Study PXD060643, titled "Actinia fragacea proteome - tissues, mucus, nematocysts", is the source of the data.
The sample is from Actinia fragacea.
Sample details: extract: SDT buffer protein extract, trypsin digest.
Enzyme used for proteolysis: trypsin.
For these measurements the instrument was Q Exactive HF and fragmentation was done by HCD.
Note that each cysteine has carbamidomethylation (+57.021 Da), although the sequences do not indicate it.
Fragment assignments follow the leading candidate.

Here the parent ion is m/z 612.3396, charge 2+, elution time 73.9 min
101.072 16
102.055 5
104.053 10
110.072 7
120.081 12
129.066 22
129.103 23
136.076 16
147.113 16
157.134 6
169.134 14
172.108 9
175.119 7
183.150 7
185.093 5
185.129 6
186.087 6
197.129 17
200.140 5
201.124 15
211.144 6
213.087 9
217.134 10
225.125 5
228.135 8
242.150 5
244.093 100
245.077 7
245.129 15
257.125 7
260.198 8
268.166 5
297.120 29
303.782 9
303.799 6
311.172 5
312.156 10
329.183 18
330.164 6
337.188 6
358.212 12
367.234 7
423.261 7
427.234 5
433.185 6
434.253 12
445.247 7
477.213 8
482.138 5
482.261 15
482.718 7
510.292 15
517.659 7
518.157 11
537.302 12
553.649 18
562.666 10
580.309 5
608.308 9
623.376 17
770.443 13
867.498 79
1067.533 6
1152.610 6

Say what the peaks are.
147.113 = y1 +K, 260.198 = y2 +L, 423.261 = y3 +Y, 510.292 = y4 +S, 623.376 = y5 +L, 770.443 = y6 +F, 867.498 = y7 +P, 434.253 = y7(2+), 129.066 = b2 +AG, 244.093 = b3 +D, 129.103 = y1-18, 101.072 = a2, 183.150 = int LP-28, 201.124 = int LS, 211.144 = int LP, 217.134 = int PF-28, 245.129 = int PF, 358.212 = int LPF, 445.247 = int PFLS, 608.308 = int PFLSY, 120.081 = immonium F, 136.076 = immonium Y

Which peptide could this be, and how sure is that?
AGDLPFLSYLK (99%)

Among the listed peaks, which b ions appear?
b2 and b3.

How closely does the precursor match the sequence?
Calculation gives m/z 612.3372, hence an error of +4.0 ppm.

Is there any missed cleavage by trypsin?
It has none.